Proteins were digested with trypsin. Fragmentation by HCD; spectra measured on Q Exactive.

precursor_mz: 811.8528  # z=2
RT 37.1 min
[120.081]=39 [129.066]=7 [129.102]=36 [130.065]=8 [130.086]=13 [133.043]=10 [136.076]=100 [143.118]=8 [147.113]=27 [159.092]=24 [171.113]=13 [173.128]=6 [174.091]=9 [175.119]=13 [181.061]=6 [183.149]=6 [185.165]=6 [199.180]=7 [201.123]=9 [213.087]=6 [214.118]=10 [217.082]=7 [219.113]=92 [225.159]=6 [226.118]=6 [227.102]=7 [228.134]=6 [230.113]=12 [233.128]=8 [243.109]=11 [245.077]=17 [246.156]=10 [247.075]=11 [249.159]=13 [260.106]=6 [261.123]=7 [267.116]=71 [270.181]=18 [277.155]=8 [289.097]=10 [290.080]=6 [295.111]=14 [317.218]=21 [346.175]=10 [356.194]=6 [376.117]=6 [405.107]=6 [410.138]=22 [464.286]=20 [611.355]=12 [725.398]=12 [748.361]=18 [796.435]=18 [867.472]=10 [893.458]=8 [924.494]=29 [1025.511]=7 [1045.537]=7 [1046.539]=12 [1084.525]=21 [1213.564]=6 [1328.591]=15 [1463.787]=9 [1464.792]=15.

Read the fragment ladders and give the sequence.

Precursor (2+) at m/z 811.8528: neutral mass 1621.691 Da.

In the y series, reading runs from the C-terminus and begins at water plus a proton (19.018):
y1 147.113: +128.095 = K
y3 317.218: +170.105 = possibly A + V, or G + L/I (order not shown)
y4 464.286: +147.068 = F
y5 611.355: +147.069 = F
y6 725.398: +114.043 = N
y7 796.435: +71.037 = A
y8 867.472: +71.037 = A
y9 924.494: +57.022 = G
y10 1084.525: +160.031 = C(+57.02)
y11 1213.564: +129.039 = E
y12 1328.591: +115.027 = D
Mass difference, last y ion to MH+: 294.11 = possibly F + M(+15.99), or M + Y (order not shown)

b ions, from the N-terminus, starting at a proton (1.007):
b2 295.111: +294.104 = possibly F + M(+15.99), or M + Y (order not shown)
b3 410.138: +115.027 = D

That gives [294.104 Da]DEC(cam)GAANFF[170.105 Da]K; these steps do not settle the rest.

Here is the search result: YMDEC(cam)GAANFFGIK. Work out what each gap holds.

The gap of 294.104 is YM, calculated 294.104.
The gap of 170.105 is GI, calculated 170.106.
Peptide mass: 1621.691 Da (calculated).

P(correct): 0.99
Matched peaks: F immonium 120.081; internal GA 129.066; y1-H2O 129.102; y1-NH3 130.086; C(cam) immonium 133.043; Y immonium 136.076; internal GI-CO 143.118; y1 147.113; internal GI 171.113; internal DE-CO 217.082; internal DE 245.077; internal MD 247.075; a2 267.116; internal C(cam)GA 289.097; internal EC(cam) 290.080; b2 295.111; y3 317.218; internal MDE 376.117; internal DEC(cam) 405.107; b3 410.138; y4 464.286; y5 611.355; y6 725.398; y7 796.435; y8 867.472; y9 924.494; y10 1084.525; y11 1213.564; y12 1328.591